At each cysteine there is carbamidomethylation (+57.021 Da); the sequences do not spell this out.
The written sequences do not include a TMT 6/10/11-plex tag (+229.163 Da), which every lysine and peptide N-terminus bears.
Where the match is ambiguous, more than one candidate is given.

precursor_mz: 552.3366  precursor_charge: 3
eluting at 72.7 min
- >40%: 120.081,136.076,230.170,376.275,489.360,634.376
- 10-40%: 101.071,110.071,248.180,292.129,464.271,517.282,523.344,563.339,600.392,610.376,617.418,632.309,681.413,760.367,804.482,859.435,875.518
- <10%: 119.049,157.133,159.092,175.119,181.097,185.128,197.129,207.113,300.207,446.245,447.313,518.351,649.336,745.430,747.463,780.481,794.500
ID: SFVAIGAYQLK - near certain, 99%
Intensity explained: 65%
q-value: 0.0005
Source protein: Tryptase-2 (LOC100712464, I3JG73)
Species: Oreochromis niloticus
Assigned peaks:
101.071 imm. Q
120.081 imm. F
136.076 imm. Y
157.133 internal AI-CO
185.128 internal AI
230.170 cleaved tag
292.129 internal YQ
376.275 y1
464.271 b2
489.360 y2
563.339 b3
600.392 y3-NH3
617.418 y3
634.376 b4
747.463 b5
780.481 y4
804.482 b6
875.518 b7
Another precursor seems to contribute: DTADQVIASFK (3+), giving b2 446.245, b3 517.282, y2 523.344, y3 610.376, b4 632.309, y4 681.413, b5 760.367, y5 794.500, b6 859.435

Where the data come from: Species sampled: Oreochromis niloticus niloticus. Conditions of this sample: fraction: 10. Proteins were proteolysed with trypsin. Spectra were acquired by HCD fragmentation; the instrument was Q Exactive.